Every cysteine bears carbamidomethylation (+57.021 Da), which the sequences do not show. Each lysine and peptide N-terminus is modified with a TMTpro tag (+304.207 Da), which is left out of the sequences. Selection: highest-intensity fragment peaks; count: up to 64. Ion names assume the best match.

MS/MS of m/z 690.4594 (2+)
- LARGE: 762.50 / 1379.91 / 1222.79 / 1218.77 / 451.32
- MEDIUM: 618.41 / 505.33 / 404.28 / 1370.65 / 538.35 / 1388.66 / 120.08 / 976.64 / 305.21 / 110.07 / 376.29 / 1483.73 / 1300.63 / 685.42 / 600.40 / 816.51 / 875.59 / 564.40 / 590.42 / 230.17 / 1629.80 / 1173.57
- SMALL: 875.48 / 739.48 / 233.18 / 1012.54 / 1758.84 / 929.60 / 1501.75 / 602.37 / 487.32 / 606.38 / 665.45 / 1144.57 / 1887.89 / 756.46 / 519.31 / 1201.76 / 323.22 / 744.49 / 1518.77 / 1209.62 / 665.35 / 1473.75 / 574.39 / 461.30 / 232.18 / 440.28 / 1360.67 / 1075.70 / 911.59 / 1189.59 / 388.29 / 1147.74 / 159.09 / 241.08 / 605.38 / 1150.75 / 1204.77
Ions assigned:
451.32,y1+
564.40,y2+
665.45,y3+
762.50,y4+
875.59,y5+
976.64,y6+
404.28,b1+
505.33,b2+
618.41,b3+
816.51,b5+
929.60,b6+
744.49,y4-H2O+
487.32,b2-H2O+
600.40,b3-H2O+
911.59,b6-H2O+
376.29,a1+
590.42,a3+
1379.91,precursor+
305.21,whole tag
Leading candidate: VTLPTIK (confident, 99%)
Mods: only the fixed ones; Molecular formula: C52[13C]14H116N10[15N]4O16; Calculated monoisotopic mass: 1378.9045 Da; Matched intensity: 51%; Cleavages seen: 6 of 6; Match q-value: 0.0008; Taxon: Rattus norvegicus; Stretches of unproven order: none

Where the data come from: The sample under study is from Rattus norvegicus. Experimental condition: material: hippocampus; time: aged (70 weeks old at start); tmt mix: ethanol gavage and water gavage rats; fraction: 20. The digestion used trypsin. These spectra were measured on Q Exactive HF.